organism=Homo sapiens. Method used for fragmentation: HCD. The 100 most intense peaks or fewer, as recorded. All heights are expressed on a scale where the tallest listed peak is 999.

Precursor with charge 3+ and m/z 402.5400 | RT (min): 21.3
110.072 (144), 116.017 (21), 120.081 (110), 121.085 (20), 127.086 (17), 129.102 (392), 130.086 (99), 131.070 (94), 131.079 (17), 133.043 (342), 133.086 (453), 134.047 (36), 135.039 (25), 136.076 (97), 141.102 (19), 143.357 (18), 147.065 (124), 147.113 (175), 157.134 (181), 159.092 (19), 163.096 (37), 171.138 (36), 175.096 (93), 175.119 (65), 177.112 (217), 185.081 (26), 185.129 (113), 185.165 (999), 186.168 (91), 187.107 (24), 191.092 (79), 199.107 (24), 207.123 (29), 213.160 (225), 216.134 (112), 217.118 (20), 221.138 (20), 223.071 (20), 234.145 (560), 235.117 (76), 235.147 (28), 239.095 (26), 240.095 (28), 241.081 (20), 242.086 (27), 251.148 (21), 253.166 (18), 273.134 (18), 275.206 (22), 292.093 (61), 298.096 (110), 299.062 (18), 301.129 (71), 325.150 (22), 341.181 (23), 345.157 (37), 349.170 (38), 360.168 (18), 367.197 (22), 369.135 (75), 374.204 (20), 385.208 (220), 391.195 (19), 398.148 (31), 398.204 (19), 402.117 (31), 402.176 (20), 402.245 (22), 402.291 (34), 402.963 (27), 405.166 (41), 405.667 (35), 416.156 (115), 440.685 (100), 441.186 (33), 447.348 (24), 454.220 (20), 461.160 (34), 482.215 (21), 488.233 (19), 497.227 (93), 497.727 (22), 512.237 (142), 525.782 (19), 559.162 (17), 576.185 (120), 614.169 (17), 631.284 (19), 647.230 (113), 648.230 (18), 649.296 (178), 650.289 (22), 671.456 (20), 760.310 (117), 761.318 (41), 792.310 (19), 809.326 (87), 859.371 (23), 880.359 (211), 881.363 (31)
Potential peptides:
1. LVLAC[Carbamidomethyl]HYDSK	0.90
Calculated mass: 1204.5910 Da; Mass error: +5.9 ppm; Share of listed intensity explained: 64%; Cleavages seen: 8 of 9; Observed mass: 1204.598 Da
Peak labels:
| m/z | ion |
|---|---|
| 147.113 | y1 |
| 234.145 | y2 |
| 349.170 | y3 |
| 512.237 | y4 |
| 649.296 | y5 |
| 325.150 | y5^2 |
| 809.326 | y6 |
| 405.166 | y6^2 |
| 880.359 | y7 |
| 440.685 | y7^2 |
| 497.227 | y8^2 |
| 213.160 | b2 |
| 129.102 | y1-H2O |
| 130.086 | y1-NH3 |
| 216.134 | y2-H2O |
| 217.118 | y2-NH3 |
| 631.284 | y5-H2O |
| 185.165 | a2 |
| 157.134 | LA-CO internal |
| 185.129 | LA internal |
| 273.134 | HY-CO internal |
| 298.096 | C[Carbamidomethyl]H internal |
| 301.129 | HY internal |
| 345.157 | LAC[Carbamidomethyl] internal |
| 369.135 | AC[Carbamidomethyl]H internal |
| 416.156 | HYD internal |
| 461.160 | C[Carbamidomethyl]HY internal |
| 482.215 | LAC[Carbamidomethyl]H internal |
| 576.185 | C[Carbamidomethyl]HYD internal |
| 110.072 | imm(H) |
| 133.043 | imm(C(cam)) |
| 136.076 | imm(Y) |
| 134.047 | imm(C(cam)) 13C |
| 186.168 | a2 13C |
| 235.147 | y2 13C |
| 405.667 | y6^2 13C |
| 441.186 | y7^2 13C |
| 497.727 | y8^2 13C |
| 881.363 | y7 13C |